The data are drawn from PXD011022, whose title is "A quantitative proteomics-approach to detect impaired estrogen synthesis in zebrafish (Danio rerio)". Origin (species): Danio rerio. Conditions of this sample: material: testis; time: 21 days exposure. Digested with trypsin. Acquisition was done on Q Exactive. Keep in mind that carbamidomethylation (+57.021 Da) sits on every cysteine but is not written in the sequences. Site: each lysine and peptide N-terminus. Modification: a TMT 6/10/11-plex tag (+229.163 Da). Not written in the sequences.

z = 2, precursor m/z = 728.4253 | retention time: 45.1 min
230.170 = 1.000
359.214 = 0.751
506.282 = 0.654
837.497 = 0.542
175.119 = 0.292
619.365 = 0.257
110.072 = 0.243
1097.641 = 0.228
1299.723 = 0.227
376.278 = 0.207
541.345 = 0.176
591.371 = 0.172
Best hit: EFIPQGPIAVR - 0.90
Modified residues: only the fixed ones | Matched intensity: 82% | Cleavages seen: 4 of 10 | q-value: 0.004 | Protein's organism: Danio rerio | Neutral mass: 1454.836 Da | Residues whose order the peaks leave open: P4-V10
Ion assignments: 175.119 is y1, 837.497 is y8, 1097.641 is y10, 359.214 is b1, 506.282 is b2, 619.365 is b3, 591.371 is a3, 230.170 is intact tag